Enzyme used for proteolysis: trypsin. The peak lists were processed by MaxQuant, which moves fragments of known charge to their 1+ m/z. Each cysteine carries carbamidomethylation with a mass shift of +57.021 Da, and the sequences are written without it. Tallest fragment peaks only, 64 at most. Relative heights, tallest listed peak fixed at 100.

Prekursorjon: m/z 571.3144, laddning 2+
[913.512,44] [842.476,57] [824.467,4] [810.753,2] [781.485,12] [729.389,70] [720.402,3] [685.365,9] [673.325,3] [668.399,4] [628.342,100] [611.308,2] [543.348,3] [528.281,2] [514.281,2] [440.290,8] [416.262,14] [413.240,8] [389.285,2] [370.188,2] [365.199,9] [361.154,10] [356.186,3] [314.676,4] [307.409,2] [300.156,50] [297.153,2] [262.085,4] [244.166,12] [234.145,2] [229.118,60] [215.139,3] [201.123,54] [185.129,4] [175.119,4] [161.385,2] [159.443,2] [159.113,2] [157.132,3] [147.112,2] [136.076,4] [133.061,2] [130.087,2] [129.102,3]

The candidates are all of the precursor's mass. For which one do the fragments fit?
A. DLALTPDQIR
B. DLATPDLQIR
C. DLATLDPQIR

Answer: A
The matched b and y ions number 11 for A, 6 for B and 9 for C.

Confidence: very strong
Annotated peaks:
mz,ion
157.132,internal LA-CO
175.119,y1
185.129,internal LA
201.123,a2
215.139,internal LT
229.118,b2
300.156,b3
314.676,y5++
365.199,y6++
413.240,b4
416.262,y3
628.342,y5
729.389,y6
824.467,y7-H2O
842.476,y7
913.512,y8